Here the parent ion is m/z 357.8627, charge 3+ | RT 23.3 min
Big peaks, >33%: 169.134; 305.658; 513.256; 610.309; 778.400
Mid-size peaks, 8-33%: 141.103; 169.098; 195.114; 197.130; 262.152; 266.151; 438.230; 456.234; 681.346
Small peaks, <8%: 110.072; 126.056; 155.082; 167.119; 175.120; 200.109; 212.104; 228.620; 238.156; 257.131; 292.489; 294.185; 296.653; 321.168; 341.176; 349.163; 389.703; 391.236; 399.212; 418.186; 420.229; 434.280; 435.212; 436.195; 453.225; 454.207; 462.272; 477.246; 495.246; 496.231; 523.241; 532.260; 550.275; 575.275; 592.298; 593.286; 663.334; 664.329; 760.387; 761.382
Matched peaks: [(175.12, "y1 +R"), (262.15, "y2 +S"), (399.21, "y3 +H"), (200.11, "y3^2"), (456.23, "y4 +G"), (228.62, "y4^2"), (513.26, "y5 +G"), (257.13, "y5^2"), (610.31, "y6 +P"), (305.66, "y6^2"), (681.35, "y7 +A"), (341.18, "y7^2"), (778.40, "y8 +P"), (389.70, "y8^2"), (438.23, "y9^2 +P"), (292.49, "y9^3"), (197.13, "b2 +PV"), (294.19, "b3 +P"), (391.24, "b4 +P"), (462.27, "b5 +A"), (495.25, "y5-H2O"), (496.23, "y5-NH3"), (592.30, "y6-H2O"), (593.29, "y6-NH3"), (296.65, "y6-H2O^2"), (663.33, "y7-H2O"), (760.39, "y8-H2O"), (169.13, "a2"), (434.28, "a5"), (141.10, "PA-CO internal"), (155.08, "PG internal"), (167.12, "PP-CO internal"), (169.10, "PA internal"), (195.11, "PP internal"), (212.10, "PGG internal"), (266.15, "PPA internal"), (349.16, "PGGH internal"), (420.23, "PPAPG internal"), (436.20, "PGGHS internal"), (477.25, "PPAPGG internal"), (110.07, "imm H")]
Candidate: PVPPAPGGHSR
Estimated probability: 99%
PTMs: none | Elemental formula: C47H74N16O13 | Calculated monoisotopic mass: 1070.5621 Da | Precursor error: +3.9 ppm | Protein match: Transmembrane protein 108 (TMEM108, Q6UXF1) | Residues: 182-192 | Organism: Homo sapiens | Observed mass: 1070.566 Da

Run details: This sample is of Homo sapiens origin. For digestion, trypsin was used. Fragmentation was carried out by HCD.